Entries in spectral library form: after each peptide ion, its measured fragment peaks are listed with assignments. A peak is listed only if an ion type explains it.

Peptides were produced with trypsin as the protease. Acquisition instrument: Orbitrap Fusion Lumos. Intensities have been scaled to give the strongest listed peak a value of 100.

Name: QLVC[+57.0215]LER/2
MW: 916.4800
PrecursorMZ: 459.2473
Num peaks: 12
133.043 9 imm. C(cam)
175.119 24 y1
214.155 22 a2
224.139 20 b2-H2O
225.122 9 b2-NH3
304.161 13 y2
330.165 11 y5-NH3²⁺
417.246 22 y3
560.250 8 y4-NH3
577.275 100 y4
676.344 92 y5
789.425 12 y6
Probability: 99%

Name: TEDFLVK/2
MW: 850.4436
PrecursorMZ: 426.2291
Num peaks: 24
102.055 10 imm. E
120.081 30 imm. F
129.102 37 y1-H2O
130.086 33 y1-NH3
147.113 61 y1
203.102 100 a2
213.087 10 b2-H2O
231.097 24 b2
235.107 28 int(DF-CO)
245.075 13 int(ED)
246.181 54 y2
261.159 13 int(FL)
263.102 65 int(DF)
328.113 10 b3-H2O
346.124 16 b3
359.265 20 y3
374.133 8 int(EDF-H2O)
376.186 57 int(DFL)
392.144 33 int(EDF)
475.252 8 int(DFLV)
505.229 12 int(EDFL)
506.333 26 y4
621.359 61 y5
750.402 34 y6
Probability: 99%

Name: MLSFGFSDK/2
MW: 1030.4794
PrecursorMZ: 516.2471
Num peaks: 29
104.053 24 imm. M
120.080 5 imm. F
129.102 5 y1-H2O
130.086 2 y1-NH3
147.112 5 y1
177.102 2 int(FG-CO)
201.122 2 int(LS)
205.097 3 int(FG)
207.112 6 int(SF-CO)
217.136 97 a2
235.107 4 int(SF)
245.131 14 b2
262.139 7 y2
274.118 1 int(SFG-H2O)
292.129 10 int(SFG)
314.154 3 b3-H2O
331.162 2 y3-H2O
332.163 5 b3
349.171 20 y3
407.156 3 int(GFSD)
439.196 2 int(SFGF)
496.239 9 y4
535.251 1 y5-H2O
553.261 29 y5
700.328 20 y6
769.352 5 y7-H2O
787.360 100 y7
882.432 4 y8-H2O
900.444 28 y8
Probability: 99%